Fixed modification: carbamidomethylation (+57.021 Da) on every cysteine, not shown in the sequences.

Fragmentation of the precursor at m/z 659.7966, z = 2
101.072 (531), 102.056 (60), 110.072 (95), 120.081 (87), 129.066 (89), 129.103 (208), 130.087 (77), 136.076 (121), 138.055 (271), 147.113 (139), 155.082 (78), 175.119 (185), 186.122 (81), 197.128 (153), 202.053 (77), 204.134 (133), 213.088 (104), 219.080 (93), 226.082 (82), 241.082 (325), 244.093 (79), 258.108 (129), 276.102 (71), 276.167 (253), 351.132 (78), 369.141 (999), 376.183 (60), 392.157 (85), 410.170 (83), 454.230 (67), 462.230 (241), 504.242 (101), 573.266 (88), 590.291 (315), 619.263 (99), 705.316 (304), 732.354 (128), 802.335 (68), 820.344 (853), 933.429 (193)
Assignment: QEQIDDQGETR
Match probability: 99%
Competing matches: -
PTMs: none | Molecular formula: C51H83N17O24 | Precursor mass error: -0.8 ppm | Share of listed intensity explained: 63% | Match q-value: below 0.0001 | Species: Bordetella bronchiseptica | Precursor neutral mass: 1317.579 Da | Stretches of unproven order: Q1-E2, G8-E9
Identified fragments: 101.072 = a1+; 102.056 = immonium E; 175.119 = y1+; 241.082 = b2-NH3+; 244.093 = int. DQ; 258.108 = b2+; 276.167 = y2+; 369.141 = b3-NH3+; 462.230 = y4+; 573.266 = y5-NH3+; 590.291 = y5+; 705.316 = y6+; 802.335 = y7-H2O+; 820.344 = y7+; 933.429 = y8+

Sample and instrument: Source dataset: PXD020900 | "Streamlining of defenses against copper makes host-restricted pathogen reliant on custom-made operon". Source organism: Bordetella bronchiseptica. Conditions of this sample: material: cells; medium: Stainer-Scholte medium. The peptides result from digestion with trypsin. MS used: Q Exactive.